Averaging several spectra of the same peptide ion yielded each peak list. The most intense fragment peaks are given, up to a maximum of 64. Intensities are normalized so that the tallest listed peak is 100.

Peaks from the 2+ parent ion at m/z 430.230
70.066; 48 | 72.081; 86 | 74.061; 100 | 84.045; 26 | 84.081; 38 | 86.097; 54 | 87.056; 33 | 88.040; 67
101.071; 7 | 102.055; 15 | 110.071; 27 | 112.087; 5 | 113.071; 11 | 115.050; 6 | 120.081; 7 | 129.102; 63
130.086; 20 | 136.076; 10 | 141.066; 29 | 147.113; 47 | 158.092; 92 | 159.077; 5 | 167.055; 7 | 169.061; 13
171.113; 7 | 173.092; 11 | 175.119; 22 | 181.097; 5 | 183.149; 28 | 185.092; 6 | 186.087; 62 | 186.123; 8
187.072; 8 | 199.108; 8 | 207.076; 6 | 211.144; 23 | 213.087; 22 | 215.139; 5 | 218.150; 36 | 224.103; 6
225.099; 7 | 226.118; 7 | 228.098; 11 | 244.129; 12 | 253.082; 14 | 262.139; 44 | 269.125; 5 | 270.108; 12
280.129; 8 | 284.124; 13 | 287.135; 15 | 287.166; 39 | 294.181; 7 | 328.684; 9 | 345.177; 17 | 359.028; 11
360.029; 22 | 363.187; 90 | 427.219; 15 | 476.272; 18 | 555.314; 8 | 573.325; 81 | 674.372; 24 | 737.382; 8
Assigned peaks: 70.066: imm. P, 74.061: imm. T, 84.081: imm. K-NH3, 86.097: imm. L/I, 87.056: a1, 129.102: y1-H2O, 130.086: y1-NH3, 147.113: y1, 158.092: a2, 169.061: b2-NH3, 171.113: int(TP-CO), 173.092: int(AT), 181.097: int(TP-H2O), 183.149: int(PI-CO), 186.087: b2, 199.108: int(TP), 211.144: int(PI), 215.139: int(IT), 244.129: y2-H2O, 262.139: y2, 269.125: b3-H2O, 270.108: b3-NH3, 287.135: b3, 287.166: y5^2, 328.684: y6-H2O^2, 345.177: y3-H2O, 363.187: y3, 427.219: int(PITN[+0.9840]), 476.272: y4, 555.314: y5-H2O, 573.325: y5, 674.372: y6
Proposed sequence: NATPITN[+0.9840]K (99%)
Modified residues: deamidation on N7; Formula: C36H62N10O14; Cleavages seen: 6 of 7; Protein match: Outer membrane porin F (ompF, P02931); Position in protein: 258-265; Protein's organism: Escherichia coli

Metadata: Sample: Escherichia coli. Fragmentation type: HCD.